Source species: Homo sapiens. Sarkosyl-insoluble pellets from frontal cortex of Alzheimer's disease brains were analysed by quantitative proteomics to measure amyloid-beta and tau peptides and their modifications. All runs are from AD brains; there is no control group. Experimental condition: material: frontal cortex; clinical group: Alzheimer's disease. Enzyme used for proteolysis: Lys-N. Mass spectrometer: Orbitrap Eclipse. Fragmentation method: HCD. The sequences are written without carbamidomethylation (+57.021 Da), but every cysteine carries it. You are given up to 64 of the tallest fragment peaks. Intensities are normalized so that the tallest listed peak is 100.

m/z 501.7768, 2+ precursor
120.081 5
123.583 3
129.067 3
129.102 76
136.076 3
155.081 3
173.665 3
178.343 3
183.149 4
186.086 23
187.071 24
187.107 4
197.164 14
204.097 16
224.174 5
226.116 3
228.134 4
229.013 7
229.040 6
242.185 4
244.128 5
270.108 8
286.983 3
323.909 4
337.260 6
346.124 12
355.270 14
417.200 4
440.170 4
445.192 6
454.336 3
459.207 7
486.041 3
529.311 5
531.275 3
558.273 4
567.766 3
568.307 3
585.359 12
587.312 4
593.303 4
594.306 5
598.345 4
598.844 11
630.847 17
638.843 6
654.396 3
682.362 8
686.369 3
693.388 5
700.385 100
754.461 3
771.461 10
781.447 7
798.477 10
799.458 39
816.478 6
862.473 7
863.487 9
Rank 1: KLITEDVQG (prob. 0.99)
Modified residues: none
Elemental formula: C43H75N11O16
Precursor mass error: -0.3 ppm
Intensity explained: 49%
Bond coverage: 5 of 8
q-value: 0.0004
Protein: Small ribosomal subunit protein eS1 (RPS3A, P61247)
Taxon: Homo sapiens
Precursor neutral mass: 1001.539 Da
Order taken from the database: K1-L2, T4-E5, Q8-G9
Explained peaks: 186.086 is y2-H2O, 187.071 is y2-NH3, 204.097 is y2, 224.174 is b2-H2O, 242.185 is b2, 337.260 is b3-H2O, 346.124 is internal TED, 355.270 is b3, 445.192 is internal TEDV, 459.207 is internal ITED, 585.359 is b5, 700.385 is b6, 771.461 is a7, 781.447 is b7-H2O, 799.458 is b7